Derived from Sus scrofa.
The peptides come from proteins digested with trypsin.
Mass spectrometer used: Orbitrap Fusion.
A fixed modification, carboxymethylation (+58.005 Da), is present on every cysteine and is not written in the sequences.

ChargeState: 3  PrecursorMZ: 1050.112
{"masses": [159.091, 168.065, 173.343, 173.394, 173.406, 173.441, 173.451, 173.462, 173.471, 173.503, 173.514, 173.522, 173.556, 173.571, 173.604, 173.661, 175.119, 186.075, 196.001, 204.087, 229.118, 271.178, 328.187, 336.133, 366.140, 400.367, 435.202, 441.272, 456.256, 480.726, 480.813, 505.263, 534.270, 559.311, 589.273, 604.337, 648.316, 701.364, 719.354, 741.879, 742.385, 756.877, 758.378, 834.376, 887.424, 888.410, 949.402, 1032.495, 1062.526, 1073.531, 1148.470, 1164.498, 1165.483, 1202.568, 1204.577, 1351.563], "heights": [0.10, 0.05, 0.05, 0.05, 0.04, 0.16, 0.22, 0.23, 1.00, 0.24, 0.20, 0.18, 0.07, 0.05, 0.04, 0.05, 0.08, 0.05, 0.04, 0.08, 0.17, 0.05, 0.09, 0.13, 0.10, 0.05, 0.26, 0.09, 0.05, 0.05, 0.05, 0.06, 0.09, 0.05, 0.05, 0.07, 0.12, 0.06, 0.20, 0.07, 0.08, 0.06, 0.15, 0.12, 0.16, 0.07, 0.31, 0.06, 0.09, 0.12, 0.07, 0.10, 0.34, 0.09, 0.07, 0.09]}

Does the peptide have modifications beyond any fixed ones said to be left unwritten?
Yes, it has deamidation on N20.

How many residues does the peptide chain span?
Its length is 27 residues.

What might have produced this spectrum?
VEVLYQGSWGTVCDDSWDTN(deam)DANVVCR (very high, 98%)

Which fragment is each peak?
  175.119 y1
  336.133 y2
  435.202 y3
  534.270 y4
  648.316 y5
  719.354 y6
  834.376 y7
  949.402 y8
  1165.483 y10
  1351.563 y11
  229.118 b2
  328.187 b3
  441.272 b4
  604.337 b5
  1062.526 b9
  505.263 int. EVLY
  159.091 immonium W

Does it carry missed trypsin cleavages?
Missed cleavages: none.

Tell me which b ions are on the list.
b2, b3, b4, b5 and b9.

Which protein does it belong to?
Scavenger receptor cysteine-rich domain-containing protein DMBT1 (DMBT1, Q4A3R3), residues 245 to 271; number of other genes with the same peptide: 22.

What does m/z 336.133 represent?
What appears at m/z 336.133 is y2, namely the last 2 residues (CR), charge 1+.